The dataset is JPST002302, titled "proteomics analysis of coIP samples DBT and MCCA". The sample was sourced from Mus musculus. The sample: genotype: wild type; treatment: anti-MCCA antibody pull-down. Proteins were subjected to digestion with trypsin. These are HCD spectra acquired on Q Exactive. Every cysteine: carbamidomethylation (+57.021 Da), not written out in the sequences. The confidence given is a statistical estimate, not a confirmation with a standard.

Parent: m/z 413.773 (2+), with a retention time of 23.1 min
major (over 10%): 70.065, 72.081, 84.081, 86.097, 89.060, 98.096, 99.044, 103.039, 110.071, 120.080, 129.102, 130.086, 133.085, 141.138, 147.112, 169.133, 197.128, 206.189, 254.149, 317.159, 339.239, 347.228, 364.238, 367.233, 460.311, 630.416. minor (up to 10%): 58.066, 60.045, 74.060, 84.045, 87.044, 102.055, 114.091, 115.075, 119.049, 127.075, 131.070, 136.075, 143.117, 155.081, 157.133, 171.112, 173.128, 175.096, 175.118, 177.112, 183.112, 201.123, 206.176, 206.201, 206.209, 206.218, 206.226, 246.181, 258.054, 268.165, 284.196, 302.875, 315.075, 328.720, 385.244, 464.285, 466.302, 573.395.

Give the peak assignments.
147.112 -> y(1), 460.311 -> y(4), 573.395 -> y(5), 630.416 -> y(6), 364.238 -> y(7)^2+, 197.128 -> b(2), 254.149 -> b(3), 367.233 -> b(4), 466.302 -> b(5), 129.102 -> y(1)-H2O, 130.086 -> y(1)-NH3, 169.133 -> a(2), 339.239 -> a(4), 143.117 -> internal-GL-CO, 155.081 -> internal-PG, 171.112 -> internal-GL, 173.128 -> internal-VT-CO, 183.112 -> internal-VT-H2O, 201.123 -> internal-VT, 268.165 -> internal-PGL, 70.065 -> imm P, 72.081 -> imm V, 74.060 -> imm T, 84.081 -> imm K-NH3, 86.097 -> imm L/I

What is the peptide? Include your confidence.
VPGLVTLK
Reliability: 99%

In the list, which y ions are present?
y1, y4, y5, y6 and y7.

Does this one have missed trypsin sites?
No, none.

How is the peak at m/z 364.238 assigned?
That's y(7)^2+ at m/z 364.238, in other words the last 7 residues (PGLVTLK), charge 2+.

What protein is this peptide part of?
Protein TASOR (Tasor, Q69ZR9), residues 1246 to 1253.